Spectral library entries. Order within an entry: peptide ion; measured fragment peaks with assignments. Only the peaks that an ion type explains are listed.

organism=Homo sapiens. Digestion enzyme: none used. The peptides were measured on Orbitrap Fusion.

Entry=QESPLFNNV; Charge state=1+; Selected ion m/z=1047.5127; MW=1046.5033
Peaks
#1 232.129 → 240 y2
#2 258.109 → 419 b2
#3 280.166 → 272 internal-SPL-H2O
#4 298.176 → 547 internal-SPL
#5 345.141 → 443 b3
#6 358.213 → 558 internal-PLF
#7 376.161 → 256 internal-FNN
#8 424.182 → 131 b4-H2O
#9 425.167 → 1000 b4-NH3
#10 445.244 → 212 internal-SPLF
#11 472.256 → 657 internal-PLFN
#12 476.214 → 155 y4-NH3
#13 493.240 → 204 y4
#14 537.267 → 540 b5-H2O
#15 538.251 → 542 b5-NH3
#16 555.277 → 165 b5
#17 586.298 → 306 internal-PLFNN
#18 684.336 → 236 b6-H2O
#19 686.352 → 540 y6-NH3
#20 703.378 → 791 y6
#21 790.410 → 164 y7
#22 798.379 → 323 b7-H2O
#23 912.424 → 152 b8-H2O
#24 913.406 → 375 b8-NH3
#25 1029.502 → 358 precursor-H2O
Match probability: 99%